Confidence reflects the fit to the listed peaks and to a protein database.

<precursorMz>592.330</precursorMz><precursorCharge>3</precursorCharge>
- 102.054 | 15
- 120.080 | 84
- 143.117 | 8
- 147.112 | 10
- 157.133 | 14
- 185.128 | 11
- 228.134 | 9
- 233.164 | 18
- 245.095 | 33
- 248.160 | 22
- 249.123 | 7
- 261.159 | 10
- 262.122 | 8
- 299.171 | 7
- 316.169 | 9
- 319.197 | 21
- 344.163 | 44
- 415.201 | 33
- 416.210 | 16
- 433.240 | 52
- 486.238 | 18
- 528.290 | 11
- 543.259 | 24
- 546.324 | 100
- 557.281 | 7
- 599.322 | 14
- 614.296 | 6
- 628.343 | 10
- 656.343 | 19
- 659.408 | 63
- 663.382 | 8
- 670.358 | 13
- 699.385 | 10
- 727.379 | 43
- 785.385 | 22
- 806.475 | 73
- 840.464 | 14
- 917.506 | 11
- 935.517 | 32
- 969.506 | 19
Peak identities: 147.112: y1 +K, 248.160: y2 +T, 319.197: y3 +A, 433.240: y4 +N, 546.324: y5 +L, 659.408: y6 +L, 806.475: y7 +F, 935.517: y8 +E, 185.128: b2 +LA, 528.290: b5 +PM(ox)V, 599.322: b6 +A, 670.358: b7 +A, 727.379: b8 +G, 840.464: b9 +L, 969.506: b10 +E, 416.210: y4-NH3, 917.506: y8-H2O, 663.382: b8-CH4SO, 157.133: a2, 699.385: a8, 228.134: int(LN), 233.164: int(FL-CO), 245.095: int(PM(ox)), 261.159: int(FL), 299.171: int(LNA), 344.163: int(PM(ox)V), 415.201: int(APM(ox)V), 486.238: int(PM(ox)VAA), 543.259: int(PM(ox)VAAG), 102.054: immonium E, 120.080: immonium F
Top hit: LAPM(ox)VAAGLEFLLNATK (almost certain)
Theoretical neutral mass: 1773.9699 Da | Intensity explained: 90% | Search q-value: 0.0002 | Measured neutral mass: 1773.968 Da | Stretches of unproven order: L1-A2, P3-V5

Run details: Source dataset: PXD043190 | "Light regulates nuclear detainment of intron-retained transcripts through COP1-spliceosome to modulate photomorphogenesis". The sample under study is from Arabidopsis thaliana. Protease for the digest: trypsin. Instrument: Orbitrap Fusion, HCD.